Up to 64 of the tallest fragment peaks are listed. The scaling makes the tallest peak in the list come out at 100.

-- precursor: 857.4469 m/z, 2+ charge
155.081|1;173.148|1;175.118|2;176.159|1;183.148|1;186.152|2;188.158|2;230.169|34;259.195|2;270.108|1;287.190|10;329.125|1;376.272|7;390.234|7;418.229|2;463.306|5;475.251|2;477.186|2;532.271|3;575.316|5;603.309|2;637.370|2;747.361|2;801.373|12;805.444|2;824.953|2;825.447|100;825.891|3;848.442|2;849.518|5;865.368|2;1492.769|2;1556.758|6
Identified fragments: 376.272 y1, 463.306 y2, 637.370 y4, 849.518 y6, 287.190 b1, 418.229 b2, 475.251 b3, 532.271 b4, 603.309 b5, 865.368 b7, 801.373 b7-CH4SO, 259.195 a1, 390.234 a2, 575.316 a5, 825.447 parent-CH4SO++, 848.442 parent-H2O++, 230.169 cleaved tag
Best hit: [TMT6plex]-GMGGAM[Oxidation]DLVSSSK[TMT6plex] [very high]
Calculated monoisotopic mass: 1712.8843 Da
Mass error: -2.9 ppm
Matched intensity: 86%
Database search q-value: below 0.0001
Observed mass: 1712.879 Da
Order not shown by the fragments: M6-D7, L8-V9

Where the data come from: Species in the dataset: Mus musculus and Rattus norvegicus. Enzymatic digestion was performed using trypsin. The mass spectrometer used for acquisition was Q Exactive HF.